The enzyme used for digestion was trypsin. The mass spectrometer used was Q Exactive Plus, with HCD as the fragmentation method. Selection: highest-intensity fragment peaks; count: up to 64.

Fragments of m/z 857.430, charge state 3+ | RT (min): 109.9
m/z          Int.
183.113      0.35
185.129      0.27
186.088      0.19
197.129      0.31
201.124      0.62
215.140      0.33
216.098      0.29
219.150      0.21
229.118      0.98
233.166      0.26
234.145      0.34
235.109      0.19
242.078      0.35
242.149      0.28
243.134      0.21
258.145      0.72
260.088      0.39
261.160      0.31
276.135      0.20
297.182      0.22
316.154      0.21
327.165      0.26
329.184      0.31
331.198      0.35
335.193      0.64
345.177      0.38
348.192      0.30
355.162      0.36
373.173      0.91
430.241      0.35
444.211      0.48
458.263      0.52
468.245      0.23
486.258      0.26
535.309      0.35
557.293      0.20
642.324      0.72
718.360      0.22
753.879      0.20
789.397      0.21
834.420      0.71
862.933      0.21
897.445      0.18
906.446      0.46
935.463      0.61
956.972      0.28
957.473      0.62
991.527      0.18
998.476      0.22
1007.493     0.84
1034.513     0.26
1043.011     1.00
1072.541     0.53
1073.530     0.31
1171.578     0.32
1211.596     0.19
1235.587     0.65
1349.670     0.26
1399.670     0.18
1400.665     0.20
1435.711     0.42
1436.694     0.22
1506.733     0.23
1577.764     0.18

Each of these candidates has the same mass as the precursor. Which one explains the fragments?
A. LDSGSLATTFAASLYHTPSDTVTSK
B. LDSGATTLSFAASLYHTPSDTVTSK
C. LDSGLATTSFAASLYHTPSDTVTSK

LDSGLATTSFAASLYHTPSDTVTSK, choice C.

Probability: 99%
Peak labels:
* 234.145 = y2
* 335.193 = y3
* 535.309 = y5
* 834.420 = y8
* 935.463 = y9
* 468.245 = y9^2
* 1072.541 = y10
* 1235.587 = y11
* 1435.711 = y13
* 718.360 = y13^2
* 1506.733 = y14
* 753.879 = y14^2
* 1577.764 = y15
* 789.397 = y15^2
* 862.933 = y16^2
* 906.446 = y17^2
* 956.972 = y18^2
* 1007.493 = y19^2
* 1043.011 = y20^2
* 1171.578 = y23^2
* 229.118 = b2
* 316.154 = b3
* 373.173 = b4
* 486.258 = b5
* 557.293 = b6
* 897.445 = y17-H2O^2
* 998.476 = y19-H2O^2
* 1034.513 = y20-NH3^2
* 355.162 = b4-H2O
* 201.124 = a2
* 345.177 = a4
* 458.263 = a5
* 185.129 = int. LA
* 235.109 = int. SF
* 242.078 = int. DSG-H2O
* 242.149 = int. GLA
* 258.145 = int. SGL
* 260.088 = int. DSG
* 329.184 = int. SGLA
* 957.473 = y18^2 M+1